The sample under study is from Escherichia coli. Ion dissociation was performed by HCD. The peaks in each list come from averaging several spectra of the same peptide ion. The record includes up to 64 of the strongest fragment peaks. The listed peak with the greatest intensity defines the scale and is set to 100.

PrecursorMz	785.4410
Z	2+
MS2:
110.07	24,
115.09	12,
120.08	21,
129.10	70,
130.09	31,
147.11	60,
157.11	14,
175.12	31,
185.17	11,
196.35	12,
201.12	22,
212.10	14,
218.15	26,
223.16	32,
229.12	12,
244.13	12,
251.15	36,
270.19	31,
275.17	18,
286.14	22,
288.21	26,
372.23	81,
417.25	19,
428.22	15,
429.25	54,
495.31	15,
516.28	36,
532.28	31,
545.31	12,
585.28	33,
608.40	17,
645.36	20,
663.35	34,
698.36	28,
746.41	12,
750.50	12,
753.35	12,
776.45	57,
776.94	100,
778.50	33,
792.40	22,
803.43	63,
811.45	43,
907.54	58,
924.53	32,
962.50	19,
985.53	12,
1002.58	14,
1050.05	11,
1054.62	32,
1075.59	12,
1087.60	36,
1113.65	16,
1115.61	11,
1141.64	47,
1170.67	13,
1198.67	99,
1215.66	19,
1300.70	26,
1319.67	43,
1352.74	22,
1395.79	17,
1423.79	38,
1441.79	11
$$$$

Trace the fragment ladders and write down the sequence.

Precursor neutral mass is 1568.867 Da (m/z 785.4410, charge state 2+).

y series, read from the C-terminus, beginning at water plus a proton (19.018):
y1 147.11: +128.09 = K
y2 218.15: +71.04 = A
y3 275.17: +57.02 = G
y4 372.23: +97.06 = P
y5 429.25: +57.02 = G
y6 516.28: +87.03 = S
y7 663.35: +147.07 = F
y8 792.40: +129.05 = E
y10 962.50: +170.10 = tentatively A + V, or G + L/I, order unknown
y11 1075.59: +113.09 = L/I
y13 1300.70: +225.11 = tentatively P + Q, order unknown
The gap from the last y ion to the whole peptide (MH+) is 269.17, which corresponds to tentatively L/I + R, order unknown

Reading from the N-terminal end, the b series starts at a proton (1.007):
b2 270.19: +269.18 = tentatively L/I + R, order unknown
b4 495.31: +225.12 = tentatively P + Q, order unknown
b5 608.40: +113.09 = L/I
b7 778.50: +170.10 = tentatively A + V, or G + L/I, order unknown
b8 907.54: +129.04 = E
b9 1054.62: +147.08 = F
b10 1141.64: +87.02 = S
b11 1198.67: +57.03 = G
b13 1352.74: +154.07 = tentatively G + P, order unknown
b14 1423.79: +71.05 = A
From the end of the b ladder to the whole peptide (MH+, less water): 128.07 = K

Partial sequence: [gap 269.18][gap 225.12]L[gap 170.10]EFSGPGAK. Each L may be isoleucine.

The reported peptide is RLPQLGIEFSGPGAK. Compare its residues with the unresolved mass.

Gap 269.18 -> RL (269.185)
Gap 225.12 -> PQ (225.111)
Gap 170.10 -> GI (170.106)
Whole peptide: calculated 1568.867 Da, measured 1568.867.

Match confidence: very high, 99%
Assignments:
120.08	imm(F)
129.10	y1-H2O
130.09	y1-NH3
147.11	y1
201.12	y2-NH3
212.10	int GPG
218.15	y2
270.19	b2
275.17	y3
372.23	y4
429.25	y5
495.31	b4
516.28	y6
608.40	b5
663.35	y7
750.50	a7
776.45	precursor-H2O++
776.94	precursor-NH3++
778.50	b7
792.40	y8
907.54	b8
962.50	y10
1054.62	b9
1075.59	y11
1113.65	a10
1141.64	b10
1170.67	a11
1198.67	b11
1300.70	y13
1352.74	b13
1395.79	y14-H2O
1423.79	b14